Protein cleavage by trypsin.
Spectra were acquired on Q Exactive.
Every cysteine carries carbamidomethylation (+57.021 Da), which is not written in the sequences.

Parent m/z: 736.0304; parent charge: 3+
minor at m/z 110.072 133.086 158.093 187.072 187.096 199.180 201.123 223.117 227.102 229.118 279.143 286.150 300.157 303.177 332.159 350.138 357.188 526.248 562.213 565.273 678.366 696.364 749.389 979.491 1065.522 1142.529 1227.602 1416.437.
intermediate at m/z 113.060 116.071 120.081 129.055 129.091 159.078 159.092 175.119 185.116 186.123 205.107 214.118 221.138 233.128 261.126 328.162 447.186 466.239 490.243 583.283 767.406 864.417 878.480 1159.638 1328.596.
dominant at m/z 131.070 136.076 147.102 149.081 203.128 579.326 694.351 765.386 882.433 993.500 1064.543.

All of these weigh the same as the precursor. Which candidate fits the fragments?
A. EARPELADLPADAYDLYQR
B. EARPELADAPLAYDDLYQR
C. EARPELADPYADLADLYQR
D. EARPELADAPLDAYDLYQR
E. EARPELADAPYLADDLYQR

Answer: C (EARPELADPYADLADLYQR). Compare the matched b and y ions: 10 for A, 10 for B, 19 for C, 10 for D and 11 for E.

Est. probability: 99%
Peak annotations: 175.119 y1 | 303.177 y2 | 466.239 y3 | 579.326 y4 | 694.351 y5 | 765.386 y6 | 878.480 y7 | 993.500 y8 | 1064.543 y9 | 1227.602 y10 | 357.188 b3 | 583.283 b5 | 696.364 b6 | 767.406 b7 | 882.433 b8 | 979.491 b9 | 490.243 b9++ | 1142.529 b10 | 1328.596 b12 | 158.093 y1-NH3 | 286.150 y2-NH3 | 565.273 b5-H2O | 678.366 b6-H2O | 749.389 b7-H2O | 864.417 b8-H2O | 159.078 AD-CO internal | 187.072 AD internal | 201.123 DL-CO internal | 227.102 PE internal | 229.118 DL internal | 233.128 PY-CO internal | 261.126 PY internal | 300.157 LAD internal | 332.159 PYA internal | 447.186 ADPY internal | 526.248 PELAD internal | 136.076 immonium Y